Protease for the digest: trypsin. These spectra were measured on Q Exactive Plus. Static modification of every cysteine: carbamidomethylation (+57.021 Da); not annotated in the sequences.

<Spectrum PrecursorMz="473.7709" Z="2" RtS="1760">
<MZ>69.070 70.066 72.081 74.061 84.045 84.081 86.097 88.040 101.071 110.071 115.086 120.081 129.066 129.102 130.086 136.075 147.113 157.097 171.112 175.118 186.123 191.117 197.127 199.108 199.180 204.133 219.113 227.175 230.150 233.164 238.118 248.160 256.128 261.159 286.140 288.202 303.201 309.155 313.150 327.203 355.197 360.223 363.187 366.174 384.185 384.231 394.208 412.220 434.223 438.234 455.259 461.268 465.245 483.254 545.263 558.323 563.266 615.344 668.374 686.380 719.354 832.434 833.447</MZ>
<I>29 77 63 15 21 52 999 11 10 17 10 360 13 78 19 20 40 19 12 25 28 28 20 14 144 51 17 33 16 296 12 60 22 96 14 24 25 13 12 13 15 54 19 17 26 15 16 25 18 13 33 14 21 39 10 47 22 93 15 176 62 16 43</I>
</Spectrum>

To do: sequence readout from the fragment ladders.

The precursor sits at m/z 473.7709 with charge 2+, so the neutral mass is 945.527 Da.

y series, read from the C-terminus, beginning at water plus a proton (19.018):
y1 147.113: +128.095 = K
y2 204.133: +57.020 = G
y3 303.201: +99.068 = V
y4 360.223: +57.022 = G
y5 461.268: +101.045 = T
y6 558.323: +97.055 = P
y7 615.344: +57.021 = G
y8 686.380: +71.036 = A
y9 833.447: +147.067 = F
The whole peptide (MH+) lies 113.09 above the last y ion, matching L/I

Peptide: IFAGPTGVGK | calculated mass: 945.528 Da. Caveat: nothing in these steps tells L from I.

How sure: near certain, 99%
Annotation:
70.066 → imm P
72.081 → imm V
74.061 → imm T
84.081 → imm K-NH3
86.097 → imm L/I
101.071 → int(AG-CO)
120.081 → imm F
129.066 → int(AG)
129.102 → y1-H2O
130.086 → y1-NH3
147.113 → y1
157.097 → int(GV)
171.112 → int(PT-CO)
186.123 → y2-H2O
191.117 → int(FA-CO)
199.108 → int(PT)
204.133 → y2
219.113 → int(FA)
233.164 → a2
238.118 → int(GPT-H2O)
256.128 → int(GPT)
261.159 → b2
303.201 → y3
313.150 → int(GPTG)
355.197 → int(PTGV)
360.223 → y4
412.220 → int(PTGVG)
461.268 → y5
558.323 → y6
615.344 → y7
668.374 → y8-H2O
686.380 → y8
833.447 → y9